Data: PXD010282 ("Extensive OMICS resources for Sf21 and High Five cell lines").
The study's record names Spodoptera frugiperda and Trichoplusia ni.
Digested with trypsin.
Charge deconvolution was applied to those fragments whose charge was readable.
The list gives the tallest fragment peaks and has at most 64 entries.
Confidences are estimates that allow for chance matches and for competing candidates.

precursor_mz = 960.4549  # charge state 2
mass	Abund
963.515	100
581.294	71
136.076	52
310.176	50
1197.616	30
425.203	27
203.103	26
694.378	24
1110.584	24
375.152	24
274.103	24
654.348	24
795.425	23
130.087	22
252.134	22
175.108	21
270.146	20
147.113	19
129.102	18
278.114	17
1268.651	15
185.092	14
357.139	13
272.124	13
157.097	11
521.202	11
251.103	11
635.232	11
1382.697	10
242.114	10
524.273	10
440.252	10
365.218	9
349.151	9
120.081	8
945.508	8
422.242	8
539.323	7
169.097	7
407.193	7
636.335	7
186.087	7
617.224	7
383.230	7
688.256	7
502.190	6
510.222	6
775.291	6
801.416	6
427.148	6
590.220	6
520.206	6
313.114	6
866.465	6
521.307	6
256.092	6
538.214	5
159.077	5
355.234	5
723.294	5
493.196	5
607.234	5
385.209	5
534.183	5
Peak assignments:
147.113,y1 +K
310.176,y2 +Y
425.203,y3 +D
524.273,y4 +V
581.294,y5 +G
694.378,y6 +I
795.425,y7 +T
866.465,y8 +A
963.515,y9 +P
1110.584,y10 +F
1197.616,y11 +S
1268.651,y12 +A
1382.697,y13 +N
203.103,b2 +TT
375.152,b4 +GD
538.214,b5 +Y
723.294,b7 +NA
129.102,y1-H2O
130.087,y1-NH3
407.193,y3-H2O
945.508,y9-H2O
185.092,b2-H2O
242.114,b3-H2O
357.139,b4-H2O
520.206,b5-H2O
635.232,b6-NH3
175.108,a2
510.222,a5
157.097,GV internal
159.077,TG internal
169.097,PA internal
186.087,NA internal
252.134,PAT-H2O internal
256.092,TGD-H2O internal
270.146,PAT internal
272.124,GVD internal
274.103,TGD internal
278.114,YN internal
349.151,YNA internal
383.230,PATI internal
385.209,IGVD internal
440.252,PATIG internal
539.323,PATIGV internal
120.081,immonium F
136.076,immonium Y
Proposed peptide: TTGDYNASFPATIGVDYK - near certain
Chemical formula: C86H126N20O30
Bond coverage: 15 of 17
Precursor neutral mass: 1918.895 Da
Termini: one end was not made by the enzyme
Order taken from the database: G3-D4